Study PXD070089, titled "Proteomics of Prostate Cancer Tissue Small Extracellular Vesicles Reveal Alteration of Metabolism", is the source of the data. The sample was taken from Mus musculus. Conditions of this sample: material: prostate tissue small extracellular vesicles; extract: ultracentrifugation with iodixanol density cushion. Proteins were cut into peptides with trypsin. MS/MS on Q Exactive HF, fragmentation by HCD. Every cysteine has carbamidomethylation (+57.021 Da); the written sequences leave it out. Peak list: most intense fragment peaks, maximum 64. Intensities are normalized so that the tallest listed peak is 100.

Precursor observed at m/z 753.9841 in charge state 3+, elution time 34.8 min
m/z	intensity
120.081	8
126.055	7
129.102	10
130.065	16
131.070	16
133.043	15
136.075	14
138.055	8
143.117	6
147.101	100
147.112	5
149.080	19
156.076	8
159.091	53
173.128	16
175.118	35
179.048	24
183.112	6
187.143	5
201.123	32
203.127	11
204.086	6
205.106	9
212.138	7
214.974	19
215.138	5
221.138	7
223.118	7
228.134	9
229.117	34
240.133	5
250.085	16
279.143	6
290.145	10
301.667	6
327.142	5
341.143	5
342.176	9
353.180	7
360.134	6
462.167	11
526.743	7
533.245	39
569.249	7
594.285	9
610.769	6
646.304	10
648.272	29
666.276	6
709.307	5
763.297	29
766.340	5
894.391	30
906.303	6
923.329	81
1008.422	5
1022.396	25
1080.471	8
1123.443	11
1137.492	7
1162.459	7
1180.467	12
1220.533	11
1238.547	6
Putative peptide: VEVEHN(deam)GQWGTVCDDGWDR
Confidence: 98%
Modifications: deamidation on N6
Elemental formula: C95H134N28O35S
Monoisotopic mass: 2258.9287 Da
Intensity explained: 54%
Stretches of unproven order: V1-E2, V3-H5, G16-W17
Assignments: Imm-C(cam) at 133.043 | Imm-W at 159.091 | y1 at 175.118 | a2 at 201.123 | b2 at 229.117 | y2 at 290.145 | y7^2+ at 462.167 | y4 at 533.245 | b10^2+ at 569.249 | b5 at 594.285 | b11-18^2+ at 610.769 | y5 at 648.272 | b6 at 709.307 | y6 at 763.297 | b7 at 766.340 | b8 at 894.391 | y7-17 at 906.303 | y7 at 923.329 | y8 at 1022.396 | b9 at 1080.471 | y9 at 1123.443 | b10 at 1137.492 | y10-18 at 1162.459 | y10 at 1180.467 | b11-18 at 1220.533 | b11 at 1238.547